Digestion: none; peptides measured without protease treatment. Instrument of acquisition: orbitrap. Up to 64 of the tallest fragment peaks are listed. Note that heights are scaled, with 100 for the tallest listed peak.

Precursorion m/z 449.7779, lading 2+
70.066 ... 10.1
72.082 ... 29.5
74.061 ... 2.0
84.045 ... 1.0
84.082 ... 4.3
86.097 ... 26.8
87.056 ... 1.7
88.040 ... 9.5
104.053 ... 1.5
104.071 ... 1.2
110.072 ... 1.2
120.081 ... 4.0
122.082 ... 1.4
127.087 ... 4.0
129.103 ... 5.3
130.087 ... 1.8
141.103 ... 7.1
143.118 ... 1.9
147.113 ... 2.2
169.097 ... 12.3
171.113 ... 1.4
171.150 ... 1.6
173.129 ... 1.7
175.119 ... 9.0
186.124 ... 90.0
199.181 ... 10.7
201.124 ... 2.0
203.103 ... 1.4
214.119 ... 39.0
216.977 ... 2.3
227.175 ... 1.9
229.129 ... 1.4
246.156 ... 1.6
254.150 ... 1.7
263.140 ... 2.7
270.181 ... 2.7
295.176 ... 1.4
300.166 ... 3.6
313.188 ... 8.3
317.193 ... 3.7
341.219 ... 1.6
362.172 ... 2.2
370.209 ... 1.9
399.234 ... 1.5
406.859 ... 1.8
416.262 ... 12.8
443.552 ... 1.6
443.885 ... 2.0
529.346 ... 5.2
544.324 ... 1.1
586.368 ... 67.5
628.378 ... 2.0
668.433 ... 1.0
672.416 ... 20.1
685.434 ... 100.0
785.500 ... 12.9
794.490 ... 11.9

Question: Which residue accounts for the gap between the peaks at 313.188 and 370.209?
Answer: With a residue mass of 57.021, glycine (G) matches the gap of 57.021.

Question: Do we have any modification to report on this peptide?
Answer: No.

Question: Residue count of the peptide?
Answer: 9 amino acid residues.

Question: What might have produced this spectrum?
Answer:
#1 NVVGIVAAR (prob. 99%)

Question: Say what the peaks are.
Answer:
175.119  y1
246.156  y2
317.193  y3
416.262  y4
529.346  y5
586.368  y6
685.434  y7
214.119  b2
313.188  b3
370.209  b4
229.129  y2-NH3
300.166  y3-NH3
399.234  y4-NH3
295.176  b3-H2O
87.056  a1
186.124  a2
143.118  internal GI-CO
171.113  internal GI
270.181  internal VGI
341.219  internal GIVA
72.082  immonium V
86.097  immonium L/I

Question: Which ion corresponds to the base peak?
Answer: m/z 685.434: y7, the last 7 residues (VGIVAAR), charge 1+.